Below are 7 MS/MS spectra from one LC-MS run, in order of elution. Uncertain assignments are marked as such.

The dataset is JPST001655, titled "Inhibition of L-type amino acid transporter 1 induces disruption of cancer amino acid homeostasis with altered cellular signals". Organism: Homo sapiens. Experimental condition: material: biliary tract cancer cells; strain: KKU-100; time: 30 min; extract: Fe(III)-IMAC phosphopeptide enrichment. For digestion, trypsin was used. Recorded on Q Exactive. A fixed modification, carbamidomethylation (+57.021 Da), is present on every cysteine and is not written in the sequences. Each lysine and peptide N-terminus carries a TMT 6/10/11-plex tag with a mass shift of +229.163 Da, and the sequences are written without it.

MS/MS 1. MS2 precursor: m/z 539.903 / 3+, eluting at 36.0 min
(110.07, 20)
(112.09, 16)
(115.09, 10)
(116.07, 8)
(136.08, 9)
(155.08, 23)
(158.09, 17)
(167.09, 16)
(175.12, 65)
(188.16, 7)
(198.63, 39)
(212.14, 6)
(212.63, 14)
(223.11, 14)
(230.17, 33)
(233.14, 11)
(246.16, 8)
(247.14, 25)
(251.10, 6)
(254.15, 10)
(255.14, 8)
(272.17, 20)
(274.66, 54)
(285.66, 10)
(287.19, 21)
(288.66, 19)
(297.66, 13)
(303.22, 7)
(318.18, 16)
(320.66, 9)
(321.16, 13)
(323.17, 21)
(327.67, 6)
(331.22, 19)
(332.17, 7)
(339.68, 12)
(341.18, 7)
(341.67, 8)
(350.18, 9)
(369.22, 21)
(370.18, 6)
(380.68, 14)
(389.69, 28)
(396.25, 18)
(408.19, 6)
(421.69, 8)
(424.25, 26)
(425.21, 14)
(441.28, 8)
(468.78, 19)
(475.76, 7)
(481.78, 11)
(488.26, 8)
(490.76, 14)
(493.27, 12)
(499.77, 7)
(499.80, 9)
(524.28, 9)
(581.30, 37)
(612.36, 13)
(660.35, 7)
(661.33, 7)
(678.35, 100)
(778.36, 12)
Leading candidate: GHS(+79.97)M(+15.99)SDPGVSYR, secure, 98%
Share of listed intensity explained: 53%; Bond coverage: 7 of 11
Fragment ions:
* 175.12 = y1
* 425.21 = y3
* 524.28 = y4
* 581.30 = y5
* 678.35 = y6
* 339.68 = y6^2
* 287.19 = b1
* 424.25 = b2
* 212.63 = b2^2
* 158.09 = y1-NH3
* 321.16 = y2-NH3
* 408.19 = y3-NH3
* 660.35 = y6-H2O
* 661.33 = y6-NH3
* 493.27 = b3-H3PO4
* 247.14 = b3-H3PO4^2
* 320.66 = b4-H3PO4^2
* 421.69 = b6-H3PO4^2
* 396.25 = a2
* 155.08 = int PG
* 223.11 = int SY-CO
* 251.10 = int SY
* 254.15 = int PGV
* 341.18 = int PGVS
* 110.07 = immonium H
* 112.09 = immonium R-NH3
* 136.08 = immonium Y
* 230.17 = tag ion

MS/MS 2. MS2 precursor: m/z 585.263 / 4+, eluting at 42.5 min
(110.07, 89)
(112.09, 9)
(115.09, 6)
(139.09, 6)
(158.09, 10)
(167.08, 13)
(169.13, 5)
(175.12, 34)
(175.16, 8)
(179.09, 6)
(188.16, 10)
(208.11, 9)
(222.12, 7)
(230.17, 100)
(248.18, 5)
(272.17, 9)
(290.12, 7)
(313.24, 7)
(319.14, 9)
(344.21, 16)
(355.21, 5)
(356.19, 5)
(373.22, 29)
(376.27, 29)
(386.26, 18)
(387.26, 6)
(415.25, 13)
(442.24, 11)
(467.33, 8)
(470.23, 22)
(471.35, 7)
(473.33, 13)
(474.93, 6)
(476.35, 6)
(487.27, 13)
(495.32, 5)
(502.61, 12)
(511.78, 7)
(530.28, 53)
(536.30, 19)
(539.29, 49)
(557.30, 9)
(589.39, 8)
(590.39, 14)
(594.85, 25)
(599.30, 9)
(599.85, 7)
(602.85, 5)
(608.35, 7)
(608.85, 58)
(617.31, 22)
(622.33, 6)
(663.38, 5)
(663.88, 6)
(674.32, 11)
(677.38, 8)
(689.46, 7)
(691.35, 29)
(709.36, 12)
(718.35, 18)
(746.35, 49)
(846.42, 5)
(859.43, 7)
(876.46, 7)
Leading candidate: NADSEIKHS(+79.97)T(+79.97)PS(+79.97)PTR, secure, 98%
Share of listed intensity explained: 61%; Bond coverage: 11 of 14; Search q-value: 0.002; Taxon: Homo sapiens
Fragment ions:
* 175.12 = y1
* 373.22 = y3
* 319.14 = y5^2
* 344.21 = b1
* 415.25 = b2
* 530.28 = b3
* 617.31 = b4
* 746.35 = b5
* 859.43 = b6
* 608.85 = b7^2
* 677.38 = b8^2
* 158.09 = y1-NH3
* 355.21 = y3-H2O
* 356.19 = y3-NH3
* 442.24 = y4-H3PO4
* 539.29 = y5-H3PO4
* 599.30 = b4-H2O
* 599.85 = b7-H2O^2
* 387.26 = a2
* 718.35 = a5
* 467.33 = int KH-CO
* 471.35 = int IK
* 495.32 = int KH
* 110.07 = immonium H
* 112.09 = immonium R-NH3
* 230.17 = tag ion

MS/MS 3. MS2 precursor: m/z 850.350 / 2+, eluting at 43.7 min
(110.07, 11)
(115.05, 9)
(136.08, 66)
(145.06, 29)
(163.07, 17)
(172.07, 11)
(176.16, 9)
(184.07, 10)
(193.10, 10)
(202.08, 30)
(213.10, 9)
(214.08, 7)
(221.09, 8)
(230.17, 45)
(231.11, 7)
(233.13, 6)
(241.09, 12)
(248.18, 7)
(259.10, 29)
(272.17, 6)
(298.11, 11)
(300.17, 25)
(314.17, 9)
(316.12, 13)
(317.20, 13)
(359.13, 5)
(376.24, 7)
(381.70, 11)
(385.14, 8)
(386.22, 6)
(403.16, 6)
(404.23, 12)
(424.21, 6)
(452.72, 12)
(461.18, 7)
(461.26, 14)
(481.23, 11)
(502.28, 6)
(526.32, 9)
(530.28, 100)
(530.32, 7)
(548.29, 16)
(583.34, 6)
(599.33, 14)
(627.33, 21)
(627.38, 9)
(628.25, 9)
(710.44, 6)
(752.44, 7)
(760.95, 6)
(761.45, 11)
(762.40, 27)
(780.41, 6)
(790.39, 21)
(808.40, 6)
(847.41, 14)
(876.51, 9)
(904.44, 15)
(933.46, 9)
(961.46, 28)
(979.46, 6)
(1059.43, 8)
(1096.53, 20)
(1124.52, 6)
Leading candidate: SSGS(+79.97)PYGGGYGSGGGSG, favoured, 70%
Fragment ions:
* 163.07 = y2
* 317.20 = b1
* 404.23 = b2
* 461.26 = b3
* 628.25 = b4
* 1059.43 = b9
* 145.06 = y2-H2O
* 202.08 = y3-H2O
* 259.10 = y4-H2O
* 316.12 = y5-H2O
* 403.16 = y6-H2O
* 386.22 = b2-H2O
* 530.28 = b4-H3PO4
* 627.33 = b5-H3PO4
* 790.39 = b6-H3PO4
* 847.41 = b7-H3PO4
* 904.44 = b8-H3PO4
* 961.46 = b9-H3PO4
* 1124.52 = b10-H3PO4
* 376.24 = a2
* 115.05 = int GG
* 172.07 = int GGG
* 193.10 = int YG-CO
* 221.09 = int YG
* 136.08 = immonium Y
* 230.17 = tag ion

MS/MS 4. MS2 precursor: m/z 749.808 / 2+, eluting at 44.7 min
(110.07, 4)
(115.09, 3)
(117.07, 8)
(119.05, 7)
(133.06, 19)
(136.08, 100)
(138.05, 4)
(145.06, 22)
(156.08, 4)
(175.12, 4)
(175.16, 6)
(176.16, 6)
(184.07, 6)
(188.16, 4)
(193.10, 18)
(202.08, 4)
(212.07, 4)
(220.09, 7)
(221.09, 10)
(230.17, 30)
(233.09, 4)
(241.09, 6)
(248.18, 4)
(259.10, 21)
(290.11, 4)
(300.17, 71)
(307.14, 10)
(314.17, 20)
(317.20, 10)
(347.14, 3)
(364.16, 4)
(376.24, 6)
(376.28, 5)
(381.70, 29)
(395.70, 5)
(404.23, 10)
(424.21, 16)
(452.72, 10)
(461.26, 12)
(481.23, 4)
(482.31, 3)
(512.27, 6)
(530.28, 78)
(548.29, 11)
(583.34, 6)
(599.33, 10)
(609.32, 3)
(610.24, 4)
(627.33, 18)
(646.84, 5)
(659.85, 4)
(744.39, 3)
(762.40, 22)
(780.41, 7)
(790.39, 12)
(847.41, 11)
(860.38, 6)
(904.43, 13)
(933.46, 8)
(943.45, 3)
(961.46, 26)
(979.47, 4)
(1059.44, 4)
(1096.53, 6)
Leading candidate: SSGS(+79.97)PYGGGYGSGG, secure, 99%
Share of listed intensity explained: 56%; Bond coverage: 6 of 13; Taxon: Homo sapiens
Fragment ions:
* 133.06 = y2
* 220.09 = y3
* 317.20 = b1
* 404.23 = b2
* 461.26 = b3
* 1059.44 = b9
* 202.08 = y3-H2O
* 259.10 = y4-H2O
* 530.28 = b4-H3PO4
* 610.24 = b4-H2O
* 627.33 = b5-H3PO4
* 790.39 = b6-H3PO4
* 847.41 = b7-H3PO4
* 904.43 = b8-H3PO4
* 961.46 = b9-H3PO4
* 376.24 = a2
* 117.07 = int SG-CO
* 145.06 = int SG
* 193.10 = int YG-CO
* 221.09 = int YG
* 136.08 = immonium Y
* 230.17 = tag ion

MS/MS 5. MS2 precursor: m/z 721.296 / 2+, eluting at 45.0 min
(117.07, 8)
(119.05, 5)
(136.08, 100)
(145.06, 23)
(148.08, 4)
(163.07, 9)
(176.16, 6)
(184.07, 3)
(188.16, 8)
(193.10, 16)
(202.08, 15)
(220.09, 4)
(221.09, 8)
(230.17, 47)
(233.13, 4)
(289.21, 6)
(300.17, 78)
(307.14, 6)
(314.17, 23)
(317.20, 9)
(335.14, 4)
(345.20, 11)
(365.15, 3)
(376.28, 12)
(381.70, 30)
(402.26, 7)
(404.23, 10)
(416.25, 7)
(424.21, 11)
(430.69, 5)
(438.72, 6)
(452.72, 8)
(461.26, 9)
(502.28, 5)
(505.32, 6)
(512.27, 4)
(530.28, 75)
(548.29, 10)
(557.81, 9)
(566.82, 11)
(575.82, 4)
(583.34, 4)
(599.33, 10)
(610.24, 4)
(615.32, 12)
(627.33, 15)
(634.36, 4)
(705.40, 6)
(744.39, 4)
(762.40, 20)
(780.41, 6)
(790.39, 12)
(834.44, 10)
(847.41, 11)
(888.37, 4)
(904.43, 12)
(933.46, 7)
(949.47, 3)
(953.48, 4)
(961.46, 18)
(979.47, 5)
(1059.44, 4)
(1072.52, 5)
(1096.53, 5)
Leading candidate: SSGS(+79.97)PYGGGYGSG, secure, 99%
Share of listed intensity explained: 51%; Bond coverage: 7 of 12; Taxon: Homo sapiens
Fragment ions:
* 163.07 = y2
* 220.09 = y3
* 317.20 = b1
* 404.23 = b2
* 461.26 = b3
* 888.37 = b6
* 1059.44 = b9
* 145.06 = y2-H2O
* 202.08 = y3-H2O
* 365.15 = y4-H2O
* 530.28 = b4-H3PO4
* 610.24 = b4-H2O
* 627.33 = b5-H3PO4
* 790.39 = b6-H3PO4
* 847.41 = b7-H3PO4
* 904.43 = b8-H3PO4
* 961.46 = b9-H3PO4
* 289.21 = a1
* 193.10 = int YG-CO
* 221.09 = int YG
* 335.14 = int YGGG
* 136.08 = immonium Y
* 230.17 = tag ion

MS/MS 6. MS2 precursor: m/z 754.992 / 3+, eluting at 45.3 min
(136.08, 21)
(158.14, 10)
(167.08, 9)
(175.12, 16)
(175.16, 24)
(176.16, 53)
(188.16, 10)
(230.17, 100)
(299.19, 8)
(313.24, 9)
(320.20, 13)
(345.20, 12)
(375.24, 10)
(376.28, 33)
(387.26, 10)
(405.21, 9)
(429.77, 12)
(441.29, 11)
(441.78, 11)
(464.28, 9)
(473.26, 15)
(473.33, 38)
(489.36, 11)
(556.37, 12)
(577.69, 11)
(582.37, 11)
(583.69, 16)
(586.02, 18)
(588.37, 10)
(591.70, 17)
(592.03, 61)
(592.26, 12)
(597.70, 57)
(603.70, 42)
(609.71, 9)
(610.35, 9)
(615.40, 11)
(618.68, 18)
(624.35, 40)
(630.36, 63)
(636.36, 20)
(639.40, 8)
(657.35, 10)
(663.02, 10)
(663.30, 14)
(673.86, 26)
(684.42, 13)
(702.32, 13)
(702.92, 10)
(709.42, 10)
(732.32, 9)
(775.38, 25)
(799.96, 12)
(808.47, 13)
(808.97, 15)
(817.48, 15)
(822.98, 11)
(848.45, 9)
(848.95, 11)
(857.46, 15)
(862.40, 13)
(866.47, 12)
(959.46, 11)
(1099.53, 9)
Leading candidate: N(+0.98)CS(+79.97)ASTSQASPSPCITER, uncertain, 45%
Fragment ions:
* 175.12 = y1
* 405.21 = y3
* 775.38 = y6
* 862.40 = y7
* 959.46 = y8
* 345.20 = b1
* 1099.53 = y10-H2O
* 732.32 = b5-H3PO4
* 230.17 = tag ion

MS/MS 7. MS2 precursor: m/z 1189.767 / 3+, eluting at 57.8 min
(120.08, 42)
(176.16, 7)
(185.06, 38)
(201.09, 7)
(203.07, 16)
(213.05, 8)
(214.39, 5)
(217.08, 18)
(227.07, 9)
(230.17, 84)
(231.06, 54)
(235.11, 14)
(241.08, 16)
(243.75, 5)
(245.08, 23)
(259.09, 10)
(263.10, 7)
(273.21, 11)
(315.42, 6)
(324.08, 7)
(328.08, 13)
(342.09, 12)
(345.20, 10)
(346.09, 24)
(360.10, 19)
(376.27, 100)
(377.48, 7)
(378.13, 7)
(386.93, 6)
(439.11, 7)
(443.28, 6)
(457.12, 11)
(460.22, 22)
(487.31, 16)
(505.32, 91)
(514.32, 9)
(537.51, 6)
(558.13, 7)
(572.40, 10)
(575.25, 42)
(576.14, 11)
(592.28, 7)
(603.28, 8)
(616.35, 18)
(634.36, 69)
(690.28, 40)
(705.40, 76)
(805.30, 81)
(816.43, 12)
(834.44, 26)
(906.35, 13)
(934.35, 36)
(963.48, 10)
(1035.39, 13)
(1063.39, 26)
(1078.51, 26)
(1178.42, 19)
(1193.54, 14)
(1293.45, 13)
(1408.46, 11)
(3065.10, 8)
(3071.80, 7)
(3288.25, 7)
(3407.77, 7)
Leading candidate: DDDDDEEDDDEDDDDDDFDDEEAEEK, secure, 99%
Share of listed intensity explained: 83%; Bond coverage: 18 of 25; Taxon: Homo sapiens
Fragment ions:
* 376.27 = y1
* 505.32 = y2
* 634.36 = y3
* 705.40 = y4
* 834.44 = y5
* 963.48 = y6
* 1078.51 = y7
* 1193.54 = y8
* 345.20 = b1
* 460.22 = b2
* 575.25 = b3
* 690.28 = b4
* 805.30 = b5
* 934.35 = b6
* 1063.39 = b7
* 1178.42 = b8
* 1293.45 = b9
* 1408.46 = b10
* 487.31 = y2-H2O
* 616.35 = y3-H2O
* 816.43 = y5-H2O
* 906.35 = a6
* 1035.39 = a7
* 201.09 = int EA
* 203.07 = int DD-CO
* 217.08 = int DE-CO
* 227.07 = int DE-H2O
* 231.06 = int DD
* 235.11 = int DF-CO
* 241.08 = int EE-H2O
* 245.08 = int DE
* 259.09 = int EE
* 263.10 = int DF
* 342.09 = int DDE-H2O
* 346.09 = int DDD
* 360.10 = int DDE
* 378.13 = int DDF
* 120.08 = immonium F
* 230.17 = tag ion